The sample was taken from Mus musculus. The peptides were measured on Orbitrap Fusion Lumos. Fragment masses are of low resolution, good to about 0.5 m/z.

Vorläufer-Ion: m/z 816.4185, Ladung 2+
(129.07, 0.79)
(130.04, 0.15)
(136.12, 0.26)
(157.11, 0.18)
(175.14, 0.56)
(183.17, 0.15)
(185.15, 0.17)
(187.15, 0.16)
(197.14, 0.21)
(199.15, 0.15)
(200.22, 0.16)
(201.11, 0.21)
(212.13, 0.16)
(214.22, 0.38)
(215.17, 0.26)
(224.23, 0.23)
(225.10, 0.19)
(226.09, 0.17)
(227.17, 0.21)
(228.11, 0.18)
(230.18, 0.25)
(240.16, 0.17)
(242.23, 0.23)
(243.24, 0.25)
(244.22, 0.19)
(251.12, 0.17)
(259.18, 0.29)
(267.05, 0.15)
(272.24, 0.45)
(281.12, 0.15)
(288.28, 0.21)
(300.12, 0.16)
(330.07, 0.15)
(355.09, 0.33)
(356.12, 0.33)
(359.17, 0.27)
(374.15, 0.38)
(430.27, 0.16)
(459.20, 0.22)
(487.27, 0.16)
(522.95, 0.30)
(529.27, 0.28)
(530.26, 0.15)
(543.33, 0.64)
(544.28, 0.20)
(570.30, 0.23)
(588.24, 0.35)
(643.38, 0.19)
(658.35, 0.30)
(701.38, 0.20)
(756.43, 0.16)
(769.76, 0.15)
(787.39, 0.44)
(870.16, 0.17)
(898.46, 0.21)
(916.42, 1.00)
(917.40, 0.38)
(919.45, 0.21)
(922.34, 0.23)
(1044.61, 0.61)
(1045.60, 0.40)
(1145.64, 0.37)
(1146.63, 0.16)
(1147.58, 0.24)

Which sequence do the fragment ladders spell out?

With a charge of 2+, the precursor at m/z 816.4185 amounts to 1630.822 Da as a neutral molecule.

y series, read from the C-terminus, beginning at water plus a proton (19.018):
y1 175.14: +156.12 = R
y2 288.28: +113.14 = L/I
y3 359.17: +70.89 = A
y4 430.27: +71.10 = A
y5 543.33: +113.06 = L/I
y6 658.35: +115.02 = D
y7 787.39: +129.04 = E
y8 916.42: +129.03 = E
y9 1044.61: +128.19 = K/Q
y10 1145.64: +101.03 = T
From: last y ion; to: whole peptide (MH+); difference: 486.19 = a stretch that the mass alone does not identify

Reading from the N-terminal end, the b series starts at a proton (1.007):
b2 259.18: +258.17 = a gap consistent with E + E
b3 374.15: +114.97 = D
b4 487.27: +113.12 = L/I
b5 588.24: +100.97 = T

What the steps support is {258.17}DLT(K/Q)EEDLAALR; they leave the rest open. Leu and Ile weigh the same, so both are written L.

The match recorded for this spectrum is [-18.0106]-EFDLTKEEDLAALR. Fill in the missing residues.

The gap of 258.17 is [-18.0106]-EF, calculated 258.100.
Peptide mass: 1630.820 Da (calculated).

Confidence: confident, 99%
Interpreted peaks:
175.14: y1
288.28: y2
359.17: y3
430.27: y4
543.33: y5
658.35: y6
787.39: y7
916.42: y8
1044.61: y9
522.95: y9++
1145.64: y10
259.18: b2
374.15: b3
487.27: b4
588.24: b5
157.11: y1-H2O
898.46: y8-H2O
356.12: b3-H2O
570.30: b5-H2O
459.20: a4
544.28: y5 iso1
917.40: y8 iso1
1045.60: y9 iso1
1146.63: y10 iso1